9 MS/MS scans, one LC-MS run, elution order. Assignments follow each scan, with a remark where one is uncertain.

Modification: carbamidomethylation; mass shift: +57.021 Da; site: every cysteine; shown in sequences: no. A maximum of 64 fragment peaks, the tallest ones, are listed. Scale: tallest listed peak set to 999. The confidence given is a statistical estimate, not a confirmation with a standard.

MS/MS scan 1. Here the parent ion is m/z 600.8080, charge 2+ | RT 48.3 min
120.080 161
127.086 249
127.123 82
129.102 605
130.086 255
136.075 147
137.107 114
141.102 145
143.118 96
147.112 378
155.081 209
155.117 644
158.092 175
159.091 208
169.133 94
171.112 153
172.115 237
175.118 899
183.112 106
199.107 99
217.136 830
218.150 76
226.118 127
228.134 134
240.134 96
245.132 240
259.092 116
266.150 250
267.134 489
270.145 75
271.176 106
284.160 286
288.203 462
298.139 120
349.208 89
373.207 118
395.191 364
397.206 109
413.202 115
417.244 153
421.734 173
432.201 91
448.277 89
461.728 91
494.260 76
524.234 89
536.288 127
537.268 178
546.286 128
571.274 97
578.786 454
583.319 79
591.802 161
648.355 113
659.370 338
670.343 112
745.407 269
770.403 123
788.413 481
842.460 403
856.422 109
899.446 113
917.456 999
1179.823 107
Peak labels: y1-17 (158.092); y1 (175.118); b2-18 (266.150); b2-17 (267.134); y2-17 (271.176); b2 (284.160); y2 (288.203); b3-18 (395.191); b3 (413.202); y3 (417.244); b4-18 (524.234); y4 (546.286); parent-18^2+ (591.802); y5 (659.370); y6-18 (770.403); y6 (788.413); y7-18 (899.446); y7 (917.456)
Top hit: [Delta:H(2)C(2)]-EKEELEEIR, 0.60 / another sequence or form, 0.40

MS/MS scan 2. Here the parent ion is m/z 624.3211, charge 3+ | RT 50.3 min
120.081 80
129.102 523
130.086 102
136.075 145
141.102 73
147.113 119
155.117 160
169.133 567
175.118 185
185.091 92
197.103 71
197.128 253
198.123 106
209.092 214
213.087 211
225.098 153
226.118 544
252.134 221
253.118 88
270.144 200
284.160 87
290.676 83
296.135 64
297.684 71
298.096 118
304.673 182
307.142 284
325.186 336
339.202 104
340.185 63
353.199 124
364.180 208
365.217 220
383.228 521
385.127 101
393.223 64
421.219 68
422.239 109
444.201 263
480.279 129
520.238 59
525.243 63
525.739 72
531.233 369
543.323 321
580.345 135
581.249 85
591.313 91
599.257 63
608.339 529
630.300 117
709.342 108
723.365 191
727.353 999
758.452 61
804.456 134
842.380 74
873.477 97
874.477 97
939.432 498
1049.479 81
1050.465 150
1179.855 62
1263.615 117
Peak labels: y1-18 (129.102); y1-17 (130.086); y1 (147.113); int PV-28 (169.133); int PD-28 (185.091); int SH-28 (197.103); int PV (197.128); int PQ-28 (198.123); int PD (213.087); int SH (225.098); int PQ (226.118); b2-18 (252.134); b2-17 (253.118); b2 (270.144); int PVS (284.160); int HC (298.096); b5^2+ (304.673); y2 (307.142); int QPV (325.186); int LPQ (339.202); b6^2+ (353.199); y6^2+ (364.180); b3-18 (365.217); b3 (383.228); int SHC (385.127); int PVSH (421.219); int PQPV (422.239); y3 (444.201); b4 (480.279); y9-18^2+ (525.243); y9-17^2+ (525.739); y4 (531.233); a5 (580.345); int PVSHC (581.249); b5-17 (591.313); b5 (608.339); y5 (630.300); y6-18 (709.342); y6 (727.353); b7 (804.456); y7 (842.380); y8 (939.432); y9-18 (1049.479); y9-17 (1050.465); y11 (1263.615)
Top hit: [Delta:H(2)C(2)]-DKLPQPVQPDPVSHCK, 0.90
Monoisotopic mass: 1869.9407 Da
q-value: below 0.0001
Taxon: Homo sapiens
Order taken from the database: D1-K2

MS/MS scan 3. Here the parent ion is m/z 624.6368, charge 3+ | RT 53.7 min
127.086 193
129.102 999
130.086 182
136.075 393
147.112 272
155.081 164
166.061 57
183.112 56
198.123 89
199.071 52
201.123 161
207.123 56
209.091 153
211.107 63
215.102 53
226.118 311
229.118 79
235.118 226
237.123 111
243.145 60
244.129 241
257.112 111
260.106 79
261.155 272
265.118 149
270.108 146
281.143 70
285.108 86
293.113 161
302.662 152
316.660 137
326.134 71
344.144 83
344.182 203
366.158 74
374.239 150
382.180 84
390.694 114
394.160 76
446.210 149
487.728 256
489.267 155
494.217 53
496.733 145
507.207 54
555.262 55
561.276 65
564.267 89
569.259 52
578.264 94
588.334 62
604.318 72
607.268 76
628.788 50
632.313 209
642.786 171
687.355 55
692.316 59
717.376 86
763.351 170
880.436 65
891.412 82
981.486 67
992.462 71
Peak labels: a2 (127.086); y1-18 (129.102); y1-17 (130.086); Imm-Y (136.075); y1 (147.112); b2 (155.081); int EV-28 (201.123); int PH-28 (207.123); int EV-18 (211.107); int VD (215.102); int EV (229.118); int PH (235.118); int TY-28 (237.123); y2-18 (243.145); y2-17 (244.129); int MQ (260.106); y2 (261.155); int TY (265.118); b3 (270.108); int YE (293.113); b6^2+ (316.660); int EVD-18 (326.134); int EVD (344.144); int PHM (366.158); y3 (374.239); b7^2+ (382.180); int TYE (394.160); b8^2+ (446.210); b9-18^2+ (487.728); y4 (489.267); int PHMQ (494.217); b9^2+ (496.733); int YEVD (507.207); b10-18^2+ (569.259); b10^2+ (578.264); y5 (588.334); a6 (604.318); b6 (632.313); b11^2+ (642.786); b12^2+ (692.316); y6 (717.376); b7 (763.351); y7 (880.436); b8 (891.412); y8 (981.486); b9 (992.462)
Top hit: [Delta:H(2)C(2)]-AGDKPHMQTYEVDLNK, 0.90
Monoisotopic mass: 1870.8883 Da
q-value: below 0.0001
Taxon: Homo sapiens
Order taken from the database: A1-G2, K4-H6

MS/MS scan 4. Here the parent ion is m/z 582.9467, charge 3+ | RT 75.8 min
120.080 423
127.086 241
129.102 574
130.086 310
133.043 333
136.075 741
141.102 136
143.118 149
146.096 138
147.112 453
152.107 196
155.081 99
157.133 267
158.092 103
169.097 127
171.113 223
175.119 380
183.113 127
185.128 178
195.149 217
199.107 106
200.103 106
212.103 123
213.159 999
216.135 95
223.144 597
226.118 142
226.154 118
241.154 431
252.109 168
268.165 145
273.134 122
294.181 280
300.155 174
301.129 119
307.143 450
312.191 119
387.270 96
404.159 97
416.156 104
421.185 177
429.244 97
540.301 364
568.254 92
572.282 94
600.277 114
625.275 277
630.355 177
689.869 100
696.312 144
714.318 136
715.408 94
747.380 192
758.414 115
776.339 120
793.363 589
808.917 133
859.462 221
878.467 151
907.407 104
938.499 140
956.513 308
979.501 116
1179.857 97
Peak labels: Imm-F (120.080); y1-18 (129.102); y1-17 (130.086); Imm-C(cam) (133.043); Imm-Y (136.075); int PA-28 (141.102); y1 (147.112); int AL-28 (157.133); int PA (169.097); int AL (185.128); int NP (212.103); a2 (213.159); b2-18 (223.144); int PAG (226.118); b2 (241.154); int HN (252.109); int YH-28 (273.134); b3-18 (294.181); int ALD (300.155); int YH (301.129); y2 (307.143); b3 (312.191); y3-17 (404.159); int DYH (416.156); y3 (421.185); b5 (540.301); y4 (568.254); y5 (625.275); y6 (696.312); y7-17 (776.339); y7 (793.363); y8 (907.407)
Top hit: [Delta:H(2)C(2)]-LTALDYHNPAGFNCK, 0.90
Monoisotopic mass: 1745.8195 Da
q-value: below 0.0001
Taxon: Homo sapiens
Order taken from the database: L1-T2, L4-D5, Y6-H7

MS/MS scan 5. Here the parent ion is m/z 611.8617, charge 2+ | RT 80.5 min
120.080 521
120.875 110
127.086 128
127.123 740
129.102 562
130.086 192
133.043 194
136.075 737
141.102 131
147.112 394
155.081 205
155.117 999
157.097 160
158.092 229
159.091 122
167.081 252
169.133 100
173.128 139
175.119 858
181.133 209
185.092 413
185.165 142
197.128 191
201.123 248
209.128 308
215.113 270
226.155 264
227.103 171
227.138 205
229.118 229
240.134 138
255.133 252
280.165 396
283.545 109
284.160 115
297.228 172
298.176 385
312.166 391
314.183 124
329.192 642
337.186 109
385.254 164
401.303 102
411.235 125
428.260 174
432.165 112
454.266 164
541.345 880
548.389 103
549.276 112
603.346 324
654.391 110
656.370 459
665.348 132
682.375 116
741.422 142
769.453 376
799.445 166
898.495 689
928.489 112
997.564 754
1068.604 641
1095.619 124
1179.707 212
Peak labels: int PG-28 (127.086); a1 (127.123); int PG (155.081); b1 (155.117); y1-17 (158.092); int VP-28 (169.133); y1 (175.119); int VP (197.128); int VE-28 (201.123); b2-17 (209.128); y2-17 (215.113); b2 (226.155); int VE (229.118); a3 (297.228); y3-17 (312.166); y3 (329.192); y4-17 (411.235); y4 (428.260); b4 (454.266); y5 (541.345); parent-17^2+ (603.346); y6 (656.370); b6-17 (665.348); b6 (682.375); y7 (769.453); y8 (898.495); y9 (997.564); y10 (1068.604)
Top hit: [Delta:H(2)C(2)]-KAVELDLVPGR, 0.90
Monoisotopic mass: 1221.7081 Da
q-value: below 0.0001
Taxon: Homo sapiens
Order taken from the database: P9-G10

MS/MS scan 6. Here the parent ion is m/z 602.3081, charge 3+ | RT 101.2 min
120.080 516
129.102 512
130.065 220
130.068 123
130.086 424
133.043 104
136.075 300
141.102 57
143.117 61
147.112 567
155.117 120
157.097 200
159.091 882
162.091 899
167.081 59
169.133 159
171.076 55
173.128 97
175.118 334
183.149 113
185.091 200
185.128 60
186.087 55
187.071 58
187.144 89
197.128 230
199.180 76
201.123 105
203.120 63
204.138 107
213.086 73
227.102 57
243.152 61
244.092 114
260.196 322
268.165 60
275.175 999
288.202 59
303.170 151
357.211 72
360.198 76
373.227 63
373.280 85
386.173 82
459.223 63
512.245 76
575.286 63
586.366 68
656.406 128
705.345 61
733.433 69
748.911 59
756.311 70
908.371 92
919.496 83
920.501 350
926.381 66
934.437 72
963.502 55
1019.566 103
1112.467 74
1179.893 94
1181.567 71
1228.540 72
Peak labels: y1-18 (129.102); y1-17 (130.086); Imm-Y (136.075); y1 (147.112); Imm-W (159.091); y3^2+ (187.144); y2 (260.196); a2 (275.175); b2 (303.170); y3 (373.280); b4-18 (459.223); b6 (705.345); b11-18 (1228.540)
Top hit: [Delta:H(2)C(2)]-LYSSIDHESSTWIIK, 0.40 / another sequence or form, 0.60

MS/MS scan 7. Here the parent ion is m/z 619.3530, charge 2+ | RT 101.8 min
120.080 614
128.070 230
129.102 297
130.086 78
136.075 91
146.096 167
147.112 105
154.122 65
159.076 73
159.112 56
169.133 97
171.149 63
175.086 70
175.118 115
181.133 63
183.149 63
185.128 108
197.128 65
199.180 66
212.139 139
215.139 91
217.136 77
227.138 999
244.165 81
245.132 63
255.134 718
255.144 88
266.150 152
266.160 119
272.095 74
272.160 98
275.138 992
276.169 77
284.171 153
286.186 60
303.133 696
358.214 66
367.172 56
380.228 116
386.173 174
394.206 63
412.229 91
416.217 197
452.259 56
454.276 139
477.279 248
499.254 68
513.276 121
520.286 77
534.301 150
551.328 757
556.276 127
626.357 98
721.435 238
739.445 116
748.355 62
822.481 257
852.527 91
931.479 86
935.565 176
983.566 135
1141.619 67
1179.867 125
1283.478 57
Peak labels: a1 (128.070); y1-18 (129.102); y1-17 (130.086); y1 (147.112); a2 (227.138); b2 (255.134); y2-18 (266.160); int ITG (272.160); y2 (284.171); int MIL (358.214); int TGAH (367.172); b3 (386.173); y4 (412.229); b4 (499.254); y5 (513.276); y6 (626.357); y7-18 (721.435); y7 (739.445); y8 (852.527); y9 (983.566)
Top hit: [Delta:H(2)C(2)]-EVMILITGAHK, 0.90
Monoisotopic mass: 1236.6900 Da
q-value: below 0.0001
Order taken from the database: E1-V2, G8-A9

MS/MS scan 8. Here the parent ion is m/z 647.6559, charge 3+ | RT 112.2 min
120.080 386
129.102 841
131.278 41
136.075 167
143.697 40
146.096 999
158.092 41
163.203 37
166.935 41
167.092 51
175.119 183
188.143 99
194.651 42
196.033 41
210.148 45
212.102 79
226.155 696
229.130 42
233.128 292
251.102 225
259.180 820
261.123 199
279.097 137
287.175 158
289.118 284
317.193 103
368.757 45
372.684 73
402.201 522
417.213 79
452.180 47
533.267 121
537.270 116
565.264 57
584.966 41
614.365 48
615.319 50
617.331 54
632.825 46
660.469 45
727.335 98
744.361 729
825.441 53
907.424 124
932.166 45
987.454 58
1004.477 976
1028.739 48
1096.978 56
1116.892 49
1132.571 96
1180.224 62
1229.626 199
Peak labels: Imm-F (120.080); Imm-Y (136.075); y1-17 (158.092); y1 (175.119); int PN (212.102); int PK (226.155); y2-17 (229.130); int PY-28 (233.128); int DY-28 (251.102); a2 (259.180); int PY (261.123); int DY (279.097); b2 (287.175); y3 (317.193); y7^2+ (372.684); b3 (402.201); y5 (533.267); a4 (537.270); b4 (565.264); y11^2+ (615.319); y7-17 (727.335); y7 (744.361); y8 (907.424); y9-17 (987.454); y9 (1004.477); y10 (1132.571); y11 (1229.626)
Top hit: [Delta:H(2)C(2)]-LFDYFPKPYPNSEAAR, 0.90
Monoisotopic mass: 1939.9468 Da
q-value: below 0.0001
Taxon: Homo sapiens
Order taken from the database: L1-F2, P10-N11, S12-E13

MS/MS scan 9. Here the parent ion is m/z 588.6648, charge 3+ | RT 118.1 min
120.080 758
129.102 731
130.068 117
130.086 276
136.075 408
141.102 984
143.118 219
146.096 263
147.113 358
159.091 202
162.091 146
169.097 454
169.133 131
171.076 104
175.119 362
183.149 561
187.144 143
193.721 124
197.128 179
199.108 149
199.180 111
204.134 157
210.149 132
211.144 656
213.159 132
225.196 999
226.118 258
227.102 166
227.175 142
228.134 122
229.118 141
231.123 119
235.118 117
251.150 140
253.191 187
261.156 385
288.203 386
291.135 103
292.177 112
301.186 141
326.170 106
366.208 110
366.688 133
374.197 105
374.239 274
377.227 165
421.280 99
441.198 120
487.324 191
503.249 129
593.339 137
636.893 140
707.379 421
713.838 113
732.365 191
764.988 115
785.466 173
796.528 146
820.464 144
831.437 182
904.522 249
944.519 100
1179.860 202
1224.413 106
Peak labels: none
Top hit: unidentified

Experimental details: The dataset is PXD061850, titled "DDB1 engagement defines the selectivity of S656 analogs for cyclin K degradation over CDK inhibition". Material from Homo sapiens was analysed. The study characterises S656, a molecular glue degrader that drives CRL4-dependent degradation of cyclin K, found in a phenotypic screen of primary acute myeloid leukemia specimens. Whole-proteome mass spectrometry compared OCI-AML5 cells treated for 5 hours with 8 µM S656 or DMSO vehicle in biological triplicate. OCI-AML5 cells treated with DMSO or 8 µM S656 for 5 h, lysed in Triton X-100 buffer, trypsin digested; Q Exactive HF with FAIMS stepping six compensation voltages, m/z 540-661 window; PEAKS X Pro and DEP analysis. Conditions of this sample: strain: OCI-AML5; material: cells. The protein sample was treated with trypsin for digestion. Tandem mass spectra were obtained on Q Exactive HF by means of HCD fragmentation.